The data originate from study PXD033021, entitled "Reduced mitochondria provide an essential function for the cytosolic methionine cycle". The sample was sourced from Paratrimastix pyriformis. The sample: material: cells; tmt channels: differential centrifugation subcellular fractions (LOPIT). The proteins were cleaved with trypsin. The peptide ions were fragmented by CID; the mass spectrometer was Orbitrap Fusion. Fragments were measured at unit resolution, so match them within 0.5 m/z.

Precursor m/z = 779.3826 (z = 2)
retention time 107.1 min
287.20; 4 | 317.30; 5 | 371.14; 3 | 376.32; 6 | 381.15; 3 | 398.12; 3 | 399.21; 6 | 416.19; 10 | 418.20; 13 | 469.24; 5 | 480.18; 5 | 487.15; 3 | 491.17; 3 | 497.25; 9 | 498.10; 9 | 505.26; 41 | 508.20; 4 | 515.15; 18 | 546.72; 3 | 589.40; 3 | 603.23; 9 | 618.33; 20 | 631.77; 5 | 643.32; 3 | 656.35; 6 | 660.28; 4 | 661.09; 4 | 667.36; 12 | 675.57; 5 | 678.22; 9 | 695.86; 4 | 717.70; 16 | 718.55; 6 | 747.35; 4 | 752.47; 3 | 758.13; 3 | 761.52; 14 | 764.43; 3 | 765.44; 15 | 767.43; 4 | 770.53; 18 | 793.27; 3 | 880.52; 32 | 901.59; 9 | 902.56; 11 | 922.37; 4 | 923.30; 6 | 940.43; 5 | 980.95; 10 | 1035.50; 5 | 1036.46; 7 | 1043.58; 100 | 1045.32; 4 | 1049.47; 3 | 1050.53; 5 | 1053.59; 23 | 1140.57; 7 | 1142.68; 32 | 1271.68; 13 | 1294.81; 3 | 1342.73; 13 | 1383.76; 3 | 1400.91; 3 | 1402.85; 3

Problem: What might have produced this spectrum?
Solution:
- TNAEVYDFLSTAAR (99%)

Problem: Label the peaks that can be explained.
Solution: 317.30: y3, 418.20: y4, 505.26: y5, 618.33: y6, 765.44: y7, 880.52: y8, 1043.58: y9, 1142.68: y10, 1271.68: y11, 1342.73: y12, 287.20: b3, 416.19: b4, 515.15: b5, 678.22: b6, 793.27: b7, 940.43: b8, 1053.59: b9, 1140.57: b10, 1383.76: b13, 747.35: y7-H2O, 398.12: b4-H2O, 399.21: b4-NH3, 497.25: b5-H2O, 498.10: b5-NH3, 660.28: b6-H2O, 922.37: b8-H2O, 1035.50: b9-H2O, 1036.46: b9-NH3, 770.53: p-H2O 2+

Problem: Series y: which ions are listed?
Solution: y3, y4, y5, y6, y7, y8, y9, y10, y11 and y12.

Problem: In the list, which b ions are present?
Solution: b3, b4, b5, b6, b7, b8, b9, b10 and b13.

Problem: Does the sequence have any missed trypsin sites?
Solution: No missed sites.